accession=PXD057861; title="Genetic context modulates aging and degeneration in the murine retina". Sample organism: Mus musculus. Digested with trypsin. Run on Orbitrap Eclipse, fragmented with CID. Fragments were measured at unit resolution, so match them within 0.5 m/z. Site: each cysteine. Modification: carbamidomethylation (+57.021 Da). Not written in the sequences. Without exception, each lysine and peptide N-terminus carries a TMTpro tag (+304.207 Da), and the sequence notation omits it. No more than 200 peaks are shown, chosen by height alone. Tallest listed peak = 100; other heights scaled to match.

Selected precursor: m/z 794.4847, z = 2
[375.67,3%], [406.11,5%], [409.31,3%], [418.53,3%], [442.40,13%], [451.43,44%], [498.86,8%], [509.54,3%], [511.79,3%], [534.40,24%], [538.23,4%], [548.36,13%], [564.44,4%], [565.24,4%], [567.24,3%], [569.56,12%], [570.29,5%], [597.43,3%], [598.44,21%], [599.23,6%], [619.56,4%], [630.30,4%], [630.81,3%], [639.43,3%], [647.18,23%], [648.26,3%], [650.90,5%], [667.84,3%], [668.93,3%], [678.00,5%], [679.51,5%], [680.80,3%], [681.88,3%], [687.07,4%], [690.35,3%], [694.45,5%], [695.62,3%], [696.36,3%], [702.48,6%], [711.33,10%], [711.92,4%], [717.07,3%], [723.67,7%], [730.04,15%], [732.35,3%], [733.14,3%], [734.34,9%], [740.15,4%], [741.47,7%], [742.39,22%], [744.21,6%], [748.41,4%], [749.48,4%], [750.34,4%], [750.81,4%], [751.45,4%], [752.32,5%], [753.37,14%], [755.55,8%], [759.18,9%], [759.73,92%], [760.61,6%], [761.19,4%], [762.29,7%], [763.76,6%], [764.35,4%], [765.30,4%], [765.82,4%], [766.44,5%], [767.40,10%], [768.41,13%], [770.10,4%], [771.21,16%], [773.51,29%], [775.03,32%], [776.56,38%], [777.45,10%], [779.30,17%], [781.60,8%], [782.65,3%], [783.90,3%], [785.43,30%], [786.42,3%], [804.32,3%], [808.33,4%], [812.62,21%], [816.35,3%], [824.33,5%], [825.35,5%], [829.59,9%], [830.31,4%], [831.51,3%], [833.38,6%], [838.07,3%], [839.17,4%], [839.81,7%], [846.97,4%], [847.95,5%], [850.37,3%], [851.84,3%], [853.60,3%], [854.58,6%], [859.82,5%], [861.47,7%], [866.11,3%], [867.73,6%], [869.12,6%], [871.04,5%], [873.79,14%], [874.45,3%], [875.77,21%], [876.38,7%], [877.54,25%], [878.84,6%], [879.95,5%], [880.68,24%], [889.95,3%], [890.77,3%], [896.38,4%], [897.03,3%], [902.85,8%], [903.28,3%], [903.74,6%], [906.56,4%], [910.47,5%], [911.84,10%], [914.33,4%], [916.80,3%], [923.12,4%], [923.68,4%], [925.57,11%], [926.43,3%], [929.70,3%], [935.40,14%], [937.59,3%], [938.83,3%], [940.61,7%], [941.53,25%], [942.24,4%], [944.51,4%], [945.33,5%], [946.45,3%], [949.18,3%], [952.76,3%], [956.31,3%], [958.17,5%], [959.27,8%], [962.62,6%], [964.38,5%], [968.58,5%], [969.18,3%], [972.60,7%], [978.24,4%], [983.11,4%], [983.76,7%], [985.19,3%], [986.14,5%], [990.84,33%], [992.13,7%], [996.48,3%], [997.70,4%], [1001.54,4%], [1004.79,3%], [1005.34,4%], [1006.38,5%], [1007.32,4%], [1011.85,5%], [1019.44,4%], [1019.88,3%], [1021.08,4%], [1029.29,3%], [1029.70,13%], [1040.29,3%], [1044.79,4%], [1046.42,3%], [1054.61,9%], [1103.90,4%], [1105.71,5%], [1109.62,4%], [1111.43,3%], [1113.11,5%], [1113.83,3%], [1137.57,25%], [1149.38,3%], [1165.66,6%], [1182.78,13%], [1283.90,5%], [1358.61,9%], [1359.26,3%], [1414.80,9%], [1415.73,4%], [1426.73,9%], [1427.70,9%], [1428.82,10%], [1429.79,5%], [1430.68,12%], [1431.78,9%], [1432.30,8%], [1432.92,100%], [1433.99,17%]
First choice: TQIETLFK
How sure: firm
Could also be: none
Molecular formula: C61[13C]14H124N12[15N]4O20
Mass error: +1.2 ppm
Protein's organism: Mus musculus
Measured neutral mass: 1586.955 Da
Peptide ends: one end was not made by the enzyme
Order not fixed by the main ion series: none
Assigned peaks: 451.43 y1, 534.40 b2, 598.44 y2, 711.33 y3, 776.56 b4, 777.45 b4 iso1, 785.43 p-H2O++, 812.62 y4, 877.54 b5, 941.53 y5, 990.84 b6, 1054.61 y6, 1137.57 b7, 1182.78 y7